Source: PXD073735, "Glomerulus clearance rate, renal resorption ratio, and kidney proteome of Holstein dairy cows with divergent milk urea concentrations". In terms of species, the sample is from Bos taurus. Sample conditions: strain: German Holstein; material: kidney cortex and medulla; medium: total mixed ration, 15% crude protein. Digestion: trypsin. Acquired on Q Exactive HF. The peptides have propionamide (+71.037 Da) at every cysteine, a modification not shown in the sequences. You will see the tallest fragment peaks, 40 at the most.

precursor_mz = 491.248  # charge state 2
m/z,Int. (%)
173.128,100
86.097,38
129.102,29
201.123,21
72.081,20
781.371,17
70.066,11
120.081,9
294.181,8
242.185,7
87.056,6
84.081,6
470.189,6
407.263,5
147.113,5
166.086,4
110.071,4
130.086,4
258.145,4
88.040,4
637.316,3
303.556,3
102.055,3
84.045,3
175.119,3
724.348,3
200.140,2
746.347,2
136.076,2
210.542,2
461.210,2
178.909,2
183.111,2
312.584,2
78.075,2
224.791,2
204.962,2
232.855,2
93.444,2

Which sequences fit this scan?
SLGSN(deam)DLKF
Match confidence: 95%
Alternative assignments: none found

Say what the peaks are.
imm(K-NH3) (84.081); imm(L/I) (86.097); imm(D) (88.040); imm(F) (120.081); y1 (166.086); a2 (173.128); b2-H2O (183.111); b2 (201.123); internal-LK (242.185); b3 (258.145); y2 (294.181); y3 (407.263); y5 (637.316); y6 (724.348); y7 (781.371)

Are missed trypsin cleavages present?
No cut occurred after K8, so the count is 1.

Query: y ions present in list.
y1, y2, y3, y5, y6 and y7.

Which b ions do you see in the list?
b2 and b3.